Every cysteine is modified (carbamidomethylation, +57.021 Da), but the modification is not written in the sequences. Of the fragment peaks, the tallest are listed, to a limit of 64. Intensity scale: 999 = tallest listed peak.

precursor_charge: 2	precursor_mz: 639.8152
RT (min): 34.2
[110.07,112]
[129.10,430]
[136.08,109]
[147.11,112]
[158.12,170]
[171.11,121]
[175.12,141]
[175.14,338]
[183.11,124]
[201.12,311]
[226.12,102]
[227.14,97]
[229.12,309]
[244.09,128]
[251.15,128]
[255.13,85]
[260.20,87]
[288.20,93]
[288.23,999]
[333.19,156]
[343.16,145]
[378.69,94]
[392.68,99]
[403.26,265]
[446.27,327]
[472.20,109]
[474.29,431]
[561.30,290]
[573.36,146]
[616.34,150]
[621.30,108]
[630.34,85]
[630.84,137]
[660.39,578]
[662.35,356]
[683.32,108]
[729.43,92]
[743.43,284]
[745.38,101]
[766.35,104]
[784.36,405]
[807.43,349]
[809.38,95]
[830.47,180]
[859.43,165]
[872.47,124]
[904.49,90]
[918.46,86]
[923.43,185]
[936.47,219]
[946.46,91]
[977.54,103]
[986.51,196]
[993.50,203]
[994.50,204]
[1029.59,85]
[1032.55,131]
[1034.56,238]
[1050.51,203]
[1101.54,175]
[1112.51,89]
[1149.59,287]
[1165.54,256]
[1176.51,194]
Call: unidentified
Observed mass: 1277.616 Da

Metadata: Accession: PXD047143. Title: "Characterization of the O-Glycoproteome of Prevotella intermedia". Source organism: Prevotella intermedia ATCC 25611 = DSM 20706. Sample details: strain: ATCC 25611. Peptides were produced with trypsin as the protease. Data were collected with HCD fragmentation on Orbitrap Fusion Lumos.